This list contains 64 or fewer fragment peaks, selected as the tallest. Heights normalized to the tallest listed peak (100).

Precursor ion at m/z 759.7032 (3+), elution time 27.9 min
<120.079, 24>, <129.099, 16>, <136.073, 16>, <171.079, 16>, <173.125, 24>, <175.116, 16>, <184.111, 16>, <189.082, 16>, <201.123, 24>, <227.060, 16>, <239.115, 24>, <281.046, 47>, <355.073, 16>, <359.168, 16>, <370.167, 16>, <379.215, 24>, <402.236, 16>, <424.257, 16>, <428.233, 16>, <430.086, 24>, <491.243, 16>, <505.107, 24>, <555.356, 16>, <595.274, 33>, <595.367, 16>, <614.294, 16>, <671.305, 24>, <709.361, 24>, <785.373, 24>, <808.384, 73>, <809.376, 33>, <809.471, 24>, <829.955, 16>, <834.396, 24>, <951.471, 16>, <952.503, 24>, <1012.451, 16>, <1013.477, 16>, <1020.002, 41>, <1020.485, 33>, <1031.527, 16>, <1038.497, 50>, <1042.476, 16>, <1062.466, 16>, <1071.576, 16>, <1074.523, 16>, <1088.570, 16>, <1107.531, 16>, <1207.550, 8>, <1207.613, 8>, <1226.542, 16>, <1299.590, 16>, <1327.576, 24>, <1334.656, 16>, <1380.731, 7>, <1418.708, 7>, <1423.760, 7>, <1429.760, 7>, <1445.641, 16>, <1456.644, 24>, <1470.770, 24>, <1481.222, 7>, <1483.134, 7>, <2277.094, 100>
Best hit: THLQDLIETTSMVHYEGFR
How sure: very strong
Mass error: -0.8 ppm | Matched intensity: 38% | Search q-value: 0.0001
Peaks accounted for: {"175.12": "y1", "379.22": "y3", "671.31": "y5", "808.38": "y6", "1038.50": "y8", "1226.54": "y10", "1456.64": "y12", "785.37": "y13²⁺", "1020.00": "y17²⁺", "239.12": "b2", "595.27": "b5", "1020.49": "y8-H2O", "2277.09": "precursor", "120.08": "imm F", "136.07": "imm Y"}

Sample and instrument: Cells lysed, protein cleaned on 1D SDS-PAGE gel, trypsin digestion; nanoLC C18, 45 min gradient, TripleTOF 6600plus in SWATH mode, spectral library from gel slices. The sample: organism: Schwanniomyces etchellsii; strain: CECT 11406; material: yeast cells. Protease used: trypsin. Instrument | TripleTOF 6600+.